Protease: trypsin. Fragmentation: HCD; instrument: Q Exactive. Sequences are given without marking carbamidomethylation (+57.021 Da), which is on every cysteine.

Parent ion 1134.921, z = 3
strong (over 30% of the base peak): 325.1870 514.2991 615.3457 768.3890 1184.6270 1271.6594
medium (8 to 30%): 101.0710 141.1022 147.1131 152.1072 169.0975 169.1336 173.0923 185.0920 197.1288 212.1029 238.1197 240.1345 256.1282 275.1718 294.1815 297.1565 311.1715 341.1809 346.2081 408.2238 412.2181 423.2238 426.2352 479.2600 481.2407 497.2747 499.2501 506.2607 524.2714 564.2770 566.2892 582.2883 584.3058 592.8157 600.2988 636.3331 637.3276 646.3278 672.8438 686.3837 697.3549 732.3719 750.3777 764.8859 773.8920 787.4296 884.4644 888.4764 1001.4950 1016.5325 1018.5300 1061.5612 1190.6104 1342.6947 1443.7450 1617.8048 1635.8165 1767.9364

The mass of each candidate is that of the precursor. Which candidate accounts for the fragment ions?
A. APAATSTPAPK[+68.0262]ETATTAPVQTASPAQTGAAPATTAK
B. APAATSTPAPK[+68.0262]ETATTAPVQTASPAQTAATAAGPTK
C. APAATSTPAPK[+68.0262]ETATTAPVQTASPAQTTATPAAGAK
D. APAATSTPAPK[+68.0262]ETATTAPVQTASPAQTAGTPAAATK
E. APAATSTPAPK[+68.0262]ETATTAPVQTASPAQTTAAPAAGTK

C (APAATSTPAPK[+68.0262]ETATTAPVQTASPAQTTATPAAGAK). The b and y ion matches total 26 for A, 26 for B, 30 for C, 26 for D and 28 for E.

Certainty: confident, 99%
Fragment assignments: 101.0710 Imm-Q, 141.1022 a2, 147.1131 y1, 169.0975 b2, 169.1336 internal PV-28, 173.0923 internal AT, 185.0920 internal SP, 197.1288 internal PV, 238.1197 internal ASP-18, 240.1345 b3, 256.1282 internal ASP, 275.1718 y3, 294.1815 internal PK[+68.0262], 297.1565 internal PAQ, 311.1715 b4, 325.1870 internal PVQ, 341.1809 internal PAAT, 346.2081 y4, 412.2181 b5, 423.2238 internal PK[+68.0262]E, 426.2352 internal PVQT, 481.2407 b6-18, 497.2747 y6-17, 499.2501 b6, 514.2991 y6, 524.2714 internal PK[+68.0262]ET, 582.2883 b7-18, 584.3058 y13-17^2+, 592.8157 y13^2+, 600.2988 b7, 615.3457 y7, 636.3331 y14^2+, 637.3276 b13-18^2+, 646.3278 b13^2+, 672.8438 b14-18^2+, 686.3837 y8, 697.3549 b8, 732.3719 b15^2+, 750.3777 b9-18, 768.3890 b9, 773.8920 b16-18^2+, 787.4296 y9, 884.4644 y19^2+, 888.4764 y10, 1016.5325 y11, 1061.5612 b11, 1184.6270 y13, 1190.6104 b12, 1271.6594 y14, 1342.6947 y15, 1443.7450 y16, 1635.8165 b17, 1767.9364 y19